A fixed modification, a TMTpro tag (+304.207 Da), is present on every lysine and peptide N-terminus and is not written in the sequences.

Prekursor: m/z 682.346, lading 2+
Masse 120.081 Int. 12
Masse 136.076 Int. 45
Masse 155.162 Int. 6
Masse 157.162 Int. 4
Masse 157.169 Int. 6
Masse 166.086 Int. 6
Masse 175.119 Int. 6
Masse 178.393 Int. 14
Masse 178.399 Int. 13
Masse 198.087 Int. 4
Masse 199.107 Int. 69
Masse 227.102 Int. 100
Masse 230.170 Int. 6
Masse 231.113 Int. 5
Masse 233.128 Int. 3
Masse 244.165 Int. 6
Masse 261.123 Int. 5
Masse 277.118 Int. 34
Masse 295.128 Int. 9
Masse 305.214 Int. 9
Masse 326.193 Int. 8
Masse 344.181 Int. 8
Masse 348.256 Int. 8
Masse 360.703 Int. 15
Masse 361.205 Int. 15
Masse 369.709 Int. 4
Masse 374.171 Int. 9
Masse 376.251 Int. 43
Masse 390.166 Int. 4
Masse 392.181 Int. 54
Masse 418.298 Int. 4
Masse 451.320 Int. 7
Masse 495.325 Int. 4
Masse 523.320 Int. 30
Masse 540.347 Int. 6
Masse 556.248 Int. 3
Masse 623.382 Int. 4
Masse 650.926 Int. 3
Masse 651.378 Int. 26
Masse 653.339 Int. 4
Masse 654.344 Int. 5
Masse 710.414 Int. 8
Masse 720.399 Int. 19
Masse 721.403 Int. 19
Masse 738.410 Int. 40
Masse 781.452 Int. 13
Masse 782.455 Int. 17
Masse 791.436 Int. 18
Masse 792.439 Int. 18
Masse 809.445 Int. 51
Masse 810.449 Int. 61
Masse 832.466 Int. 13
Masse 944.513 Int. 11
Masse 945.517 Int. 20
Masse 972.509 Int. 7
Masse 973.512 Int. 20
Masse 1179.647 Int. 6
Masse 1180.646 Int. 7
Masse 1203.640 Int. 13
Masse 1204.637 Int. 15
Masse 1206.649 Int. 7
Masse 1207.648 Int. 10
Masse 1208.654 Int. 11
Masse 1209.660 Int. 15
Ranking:
#1 AFQSAYPEF (99%)
Formula: C59[13C]7H91N11[15N]2O18 | Calculated monoisotopic mass: 1362.6781 Da | Share of listed intensity explained: 63% | Cleavages seen: 8 of 8 | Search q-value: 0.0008 | Order taken from the database: none
Annotation: 120.081 F immonium | 136.076 Y immonium | 166.086 y(1) | 199.107 internal PE-CO | 227.102 internal PE | 233.128 internal YP-CO | 261.123 internal YP | 277.118 y(2)-H2O | 295.128 y(2) | 305.214 tag ion | 348.256 a(1) | 374.171 y(3)-H2O | 376.251 b(1) | 390.166 internal YPE | 392.181 y(3) | 495.325 a(2) | 523.320 b(2) | 623.382 a(3) | 651.378 b(3) | 710.414 a(4) | 720.399 b(4)-H2O | 738.410 b(4) | 781.452 a(5) | 791.436 b(5)-H2O | 792.439 b(5)-H2O 13C | 809.445 b(5) | 944.513 a(6) | 972.509 b(6)

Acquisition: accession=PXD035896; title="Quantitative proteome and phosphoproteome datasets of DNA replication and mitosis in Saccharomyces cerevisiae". The sample material stems from Saccharomyces cerevisiae. Experimental condition: strain: W303; material: cells; genotype: wild type; medium: YEPD (yeast extract, peptone, glucose); method: TMT isobaric labelling. Protease: trypsin. Dissociation method: HCD.